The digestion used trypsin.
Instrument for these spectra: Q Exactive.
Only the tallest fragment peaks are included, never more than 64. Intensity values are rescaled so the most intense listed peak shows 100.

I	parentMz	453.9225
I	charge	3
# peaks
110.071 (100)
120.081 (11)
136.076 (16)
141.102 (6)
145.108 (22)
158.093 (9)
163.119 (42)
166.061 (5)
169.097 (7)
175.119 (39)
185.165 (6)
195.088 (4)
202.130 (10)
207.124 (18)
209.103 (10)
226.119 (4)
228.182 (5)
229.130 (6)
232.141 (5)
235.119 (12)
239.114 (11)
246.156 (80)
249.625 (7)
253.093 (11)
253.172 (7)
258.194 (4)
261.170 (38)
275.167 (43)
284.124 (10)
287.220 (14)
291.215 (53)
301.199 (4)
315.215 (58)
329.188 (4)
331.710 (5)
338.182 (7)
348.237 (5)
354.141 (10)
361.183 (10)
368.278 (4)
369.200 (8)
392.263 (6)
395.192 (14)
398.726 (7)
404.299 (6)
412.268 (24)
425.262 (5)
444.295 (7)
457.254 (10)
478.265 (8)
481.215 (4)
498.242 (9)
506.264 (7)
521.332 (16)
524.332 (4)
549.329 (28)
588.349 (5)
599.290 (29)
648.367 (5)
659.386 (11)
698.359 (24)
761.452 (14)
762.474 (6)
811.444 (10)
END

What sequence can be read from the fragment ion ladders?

Precursor (3+) at m/z 453.9225: neutral mass 1358.746 Da.

We read the y series from the C-terminus, starting from water plus a proton (19.018):
y1 175.119: +156.101 = R
y2 246.156: +71.037 = A
y3 361.183: +115.027 = D
y4 498.242: +137.059 = H
y5 599.290: +101.048 = T
y6 698.359: +99.069 = V
y7 811.444: +113.085 = L/I
Last y ion to whole peptide (MH+): 548.31 = an open gap

b series | from N-terminus | start H+ (1.007):
b1 202.130: +201.123 = G with the terminal +144.10
b2 315.215: +113.085 = L/I
b3 412.268: +97.053 = P
b4 549.329: +137.061 = H

So the match is (+144.10)-GIPHLVTHDAR, and its mass works out to 1358.754 Da. The mass differences alone cannot distinguish L from I.

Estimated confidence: very strong
Peak labels:
- imm(H), 110.071
- y(2), 246.156
- b(2), 315.215
- b(4)^2, 275.167
- y(1), 175.119
- y(5), 599.290
- b(4), 549.329
- b(3), 412.268
- y(6), 698.359
- whole tag, 145.108
- int. PH-CO, 207.124
- a(4), 521.332
- a(2), 287.220
- int. PH, 235.119
- int. TH, 239.114
- int. HD, 253.093
- b(1), 202.130
- y(3), 361.183
- int. THD, 354.141
- y(7), 811.444
- y(4), 498.242
- y(1)-NH3, 158.093
- y(4)^2, 249.625
- int. VTH, 338.182
- y(2)-NH3, 229.130
- b(5)^2, 331.710
- y(4)-NH3, 481.215